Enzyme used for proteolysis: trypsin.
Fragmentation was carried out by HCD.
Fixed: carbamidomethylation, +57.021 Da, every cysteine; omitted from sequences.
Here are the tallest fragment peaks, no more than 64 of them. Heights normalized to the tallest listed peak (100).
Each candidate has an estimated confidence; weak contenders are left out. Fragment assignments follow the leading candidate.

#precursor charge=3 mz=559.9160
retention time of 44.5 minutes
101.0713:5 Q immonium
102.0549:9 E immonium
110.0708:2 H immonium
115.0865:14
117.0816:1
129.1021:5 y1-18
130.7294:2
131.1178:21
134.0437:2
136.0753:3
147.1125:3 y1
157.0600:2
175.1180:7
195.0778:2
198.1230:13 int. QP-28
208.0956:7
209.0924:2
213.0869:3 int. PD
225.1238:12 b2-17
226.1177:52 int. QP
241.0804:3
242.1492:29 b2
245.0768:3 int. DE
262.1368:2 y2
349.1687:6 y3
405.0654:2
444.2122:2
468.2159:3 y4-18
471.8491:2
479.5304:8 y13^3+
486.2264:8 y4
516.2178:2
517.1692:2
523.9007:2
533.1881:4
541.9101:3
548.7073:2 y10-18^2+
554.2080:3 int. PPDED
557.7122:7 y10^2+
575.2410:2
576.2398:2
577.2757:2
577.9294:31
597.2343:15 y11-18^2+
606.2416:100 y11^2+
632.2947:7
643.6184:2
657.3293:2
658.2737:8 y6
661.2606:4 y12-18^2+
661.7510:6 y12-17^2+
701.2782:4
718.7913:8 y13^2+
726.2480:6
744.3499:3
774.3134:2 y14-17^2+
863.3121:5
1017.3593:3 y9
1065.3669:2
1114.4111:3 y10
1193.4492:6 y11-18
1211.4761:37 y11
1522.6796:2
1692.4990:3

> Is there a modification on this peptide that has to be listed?
No, none to report.

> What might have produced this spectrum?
{"IQPQPPDEDGDHSDK": "almost certain"}